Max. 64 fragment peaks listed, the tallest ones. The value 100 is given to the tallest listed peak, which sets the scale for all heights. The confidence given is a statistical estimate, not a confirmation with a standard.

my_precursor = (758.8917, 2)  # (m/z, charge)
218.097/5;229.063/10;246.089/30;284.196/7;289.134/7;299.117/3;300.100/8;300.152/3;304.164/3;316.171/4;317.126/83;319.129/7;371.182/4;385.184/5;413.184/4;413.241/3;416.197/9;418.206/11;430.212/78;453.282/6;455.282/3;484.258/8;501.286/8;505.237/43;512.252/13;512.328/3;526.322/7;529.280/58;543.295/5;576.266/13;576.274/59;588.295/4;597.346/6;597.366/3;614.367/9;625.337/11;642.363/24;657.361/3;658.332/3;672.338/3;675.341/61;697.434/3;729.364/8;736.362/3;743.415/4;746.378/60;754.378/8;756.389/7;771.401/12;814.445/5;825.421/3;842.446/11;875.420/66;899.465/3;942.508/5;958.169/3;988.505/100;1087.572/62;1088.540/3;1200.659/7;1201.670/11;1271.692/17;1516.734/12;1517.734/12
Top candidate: NMALVLEAVASNER
How sure: secure, 99%
Modifications: none; Theoretical neutral mass: 1515.7715 Da; Share of listed intensity explained: 85%
Matched peaks:
a2 218.097
b2-NH3 229.063
b2 246.089
ALV internal 284.196
a3 289.134
b3-H2O 299.117
b3-NH3 300.100
EAV internal 300.152
y2 304.164
MAL internal 316.171
b3 317.126
b4-NH3 413.184
VLEA internal 413.241
y3 418.206
b4 430.212
a5 501.286
y4 505.237
b5-NH3 512.252
b5 529.280
y5 576.274
a6 614.367
b6-NH3 625.337
b6 642.363
y6 675.341
a7 743.415
y7 746.378
b7-NH3 754.378
b7 771.401
a8 814.445
b8-NH3 825.421
b8 842.446
y8 875.420
y9 988.505
y10 1087.572
y11 1200.659
y12 1271.692

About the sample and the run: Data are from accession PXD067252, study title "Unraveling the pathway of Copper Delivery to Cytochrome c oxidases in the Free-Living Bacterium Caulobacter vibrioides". Taxonomy: Caulobacter vibrioides NA1000. The sample: strain: NA1000; material: whole cells. Peptides were generated by digestion with trypsin. The data come from timsTOF Pro.